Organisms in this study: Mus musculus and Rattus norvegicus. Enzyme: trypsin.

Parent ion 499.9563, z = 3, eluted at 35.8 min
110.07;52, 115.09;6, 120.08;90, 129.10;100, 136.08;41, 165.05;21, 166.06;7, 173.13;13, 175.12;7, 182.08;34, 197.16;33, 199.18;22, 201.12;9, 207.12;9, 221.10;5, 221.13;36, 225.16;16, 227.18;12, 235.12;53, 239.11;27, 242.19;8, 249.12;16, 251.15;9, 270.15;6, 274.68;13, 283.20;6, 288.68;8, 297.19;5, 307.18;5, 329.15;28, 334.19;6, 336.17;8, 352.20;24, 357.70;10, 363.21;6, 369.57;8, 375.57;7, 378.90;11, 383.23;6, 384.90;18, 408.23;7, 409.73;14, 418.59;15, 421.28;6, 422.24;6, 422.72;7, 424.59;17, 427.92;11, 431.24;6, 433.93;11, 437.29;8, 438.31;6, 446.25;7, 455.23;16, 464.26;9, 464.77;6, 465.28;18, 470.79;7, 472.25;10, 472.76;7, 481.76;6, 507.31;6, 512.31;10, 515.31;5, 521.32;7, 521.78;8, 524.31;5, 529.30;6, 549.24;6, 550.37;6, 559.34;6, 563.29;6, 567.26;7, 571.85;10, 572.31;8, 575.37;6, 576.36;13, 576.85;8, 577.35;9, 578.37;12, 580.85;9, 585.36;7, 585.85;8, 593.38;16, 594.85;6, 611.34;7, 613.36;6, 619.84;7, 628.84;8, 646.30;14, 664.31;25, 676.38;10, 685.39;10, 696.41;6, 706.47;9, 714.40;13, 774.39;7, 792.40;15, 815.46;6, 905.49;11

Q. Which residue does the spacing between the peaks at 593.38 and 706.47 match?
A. Peak-to-peak difference 113.09; matches leucine or isoleucine (L/I), residue mass 113.08.

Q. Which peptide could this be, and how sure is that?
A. KLITHLKPHTFY
Reliability: 99%

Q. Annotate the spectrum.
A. 110.07: H immonium, 120.08: F immonium, 136.08: Y immonium, 182.08: y1, 225.16: b2-NH3, 242.19: b2, 288.68: b5-NH3++, 297.19: b5++, 329.15: y2, 334.19: internal-ITH-H2O, 336.17: internal-PHT, 352.20: internal-ITH, 363.21: internal-KPH, 438.31: b4-H2O, 464.26: internal-KPHT, 465.28: internal-LITH, 521.78: y8++, 549.24: y4-H2O, 563.29: y9-H2O++, 567.26: y4, 572.31: y9++, 575.37: b5-H2O, 576.36: b5-NH3, 576.85: b10-NH3++, 577.35: b10-NH3++ isotope, 585.36: b10++, 593.38: b5, 619.84: y10-H2O++, 628.84: y10++, 646.30: y5-H2O, 664.31: y5, 676.38: y11-H2O++, 685.39: y11++, 706.47: b6, 774.39: y6-H2O, 792.40: y6, 905.49: y7

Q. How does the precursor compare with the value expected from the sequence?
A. The error is -2.2 ppm relative to the theoretical m/z of 499.9574.

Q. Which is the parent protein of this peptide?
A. Receptor-type tyrosine-protein phosphatase S (Ptprs, B0V2N1, Mus musculus), residues 1059 to 1070 (shared; other genes: 4).